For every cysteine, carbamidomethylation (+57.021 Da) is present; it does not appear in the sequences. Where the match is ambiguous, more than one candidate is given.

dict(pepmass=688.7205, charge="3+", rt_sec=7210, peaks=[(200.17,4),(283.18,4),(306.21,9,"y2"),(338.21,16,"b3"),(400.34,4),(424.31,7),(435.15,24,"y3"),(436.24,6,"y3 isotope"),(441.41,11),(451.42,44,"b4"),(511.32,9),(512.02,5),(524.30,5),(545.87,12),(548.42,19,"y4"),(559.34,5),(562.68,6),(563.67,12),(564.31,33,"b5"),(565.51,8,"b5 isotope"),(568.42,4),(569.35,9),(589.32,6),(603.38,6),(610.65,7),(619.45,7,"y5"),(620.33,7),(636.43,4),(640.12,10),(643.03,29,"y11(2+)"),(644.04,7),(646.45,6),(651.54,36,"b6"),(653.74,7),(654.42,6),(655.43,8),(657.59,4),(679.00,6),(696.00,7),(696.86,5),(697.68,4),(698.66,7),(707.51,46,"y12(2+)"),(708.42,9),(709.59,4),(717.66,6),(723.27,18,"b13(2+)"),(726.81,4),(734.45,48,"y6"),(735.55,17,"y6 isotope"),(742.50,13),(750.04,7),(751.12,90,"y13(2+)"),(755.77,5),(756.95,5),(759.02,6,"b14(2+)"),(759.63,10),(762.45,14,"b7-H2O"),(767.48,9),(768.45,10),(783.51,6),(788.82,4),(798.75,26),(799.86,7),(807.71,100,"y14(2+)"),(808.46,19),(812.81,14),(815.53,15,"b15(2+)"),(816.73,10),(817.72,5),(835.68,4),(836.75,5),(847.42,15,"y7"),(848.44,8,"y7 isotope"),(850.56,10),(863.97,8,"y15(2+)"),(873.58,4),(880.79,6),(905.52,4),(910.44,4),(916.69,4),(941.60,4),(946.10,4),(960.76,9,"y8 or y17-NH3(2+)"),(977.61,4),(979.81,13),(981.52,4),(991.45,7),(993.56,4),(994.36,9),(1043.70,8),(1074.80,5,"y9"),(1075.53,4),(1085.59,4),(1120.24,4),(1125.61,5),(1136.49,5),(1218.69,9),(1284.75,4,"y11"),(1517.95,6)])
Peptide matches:
1) (+27.99)-VPLLLSEPINIIDALEMR (probable)
Elemental formula: C93H158N22O28S
Matched intensity: 55%
Bonds covered: 12 of 17
Measured neutral mass: 2063.140 Da
Order not shown by the fragments: V1-L3, P8-I9, N10-I11, M17-R18

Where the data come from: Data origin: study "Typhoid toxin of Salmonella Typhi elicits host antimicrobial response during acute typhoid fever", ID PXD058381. Sample from Homo sapiens. Conditions of this sample: material: blood plasma, immunodepleted of 14 abundant proteins. Proteolysis was carried out with trypsin. MS instrument: LTQ Orbitrap Elite | fragmentation: CID. Fragment tolerance: 0.5 m/z.